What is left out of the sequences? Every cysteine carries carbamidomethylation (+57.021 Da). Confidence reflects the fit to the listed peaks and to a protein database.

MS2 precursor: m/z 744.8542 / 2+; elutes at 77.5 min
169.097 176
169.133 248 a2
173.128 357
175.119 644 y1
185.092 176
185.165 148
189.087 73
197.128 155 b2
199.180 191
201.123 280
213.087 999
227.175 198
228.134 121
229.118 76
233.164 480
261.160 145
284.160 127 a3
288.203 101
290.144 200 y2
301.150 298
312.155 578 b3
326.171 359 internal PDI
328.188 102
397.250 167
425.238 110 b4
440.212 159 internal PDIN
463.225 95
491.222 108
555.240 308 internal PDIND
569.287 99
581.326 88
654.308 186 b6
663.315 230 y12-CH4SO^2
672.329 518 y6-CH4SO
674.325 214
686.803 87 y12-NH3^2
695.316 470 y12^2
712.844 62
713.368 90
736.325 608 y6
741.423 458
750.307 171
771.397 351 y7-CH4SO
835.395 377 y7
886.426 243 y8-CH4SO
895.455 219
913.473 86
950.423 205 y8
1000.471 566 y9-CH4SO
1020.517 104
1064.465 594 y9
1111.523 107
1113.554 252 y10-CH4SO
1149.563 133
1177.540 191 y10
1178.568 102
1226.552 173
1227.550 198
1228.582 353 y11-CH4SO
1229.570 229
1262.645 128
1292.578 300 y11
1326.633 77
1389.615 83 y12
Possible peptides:
1. VPDINDVGLM(+15.99)EDR	99%
Elemental formula: C61H101N17O24S | Intensity explained: 55% | Bond coverage: 9 of 12 | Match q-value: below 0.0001 | Order not fixed by the main ion series: G8-E11
Likely co-fragmented peptide: LFDSEGEQTGYLK, 2+, precursor 743.86. Ions: 261.16 -> b2, 581.33 -> y5, 895.46 -> y8, 1111.52 -> y10, 1226.55 -> y11

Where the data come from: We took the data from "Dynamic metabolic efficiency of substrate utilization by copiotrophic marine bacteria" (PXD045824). Species listed for the study: Alteromonas macleodii and Ruegeria pomeroyi DSS-3. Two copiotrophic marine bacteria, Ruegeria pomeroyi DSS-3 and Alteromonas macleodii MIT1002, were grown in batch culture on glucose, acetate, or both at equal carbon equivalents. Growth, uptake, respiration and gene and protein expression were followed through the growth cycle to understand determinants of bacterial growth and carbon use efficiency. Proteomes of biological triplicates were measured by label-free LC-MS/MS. Recorded for this sample: strain: DSS-3; material: cells; medium: acetate. Cleavage enzyme: trypsin. Instrument: Orbitrap Fusion.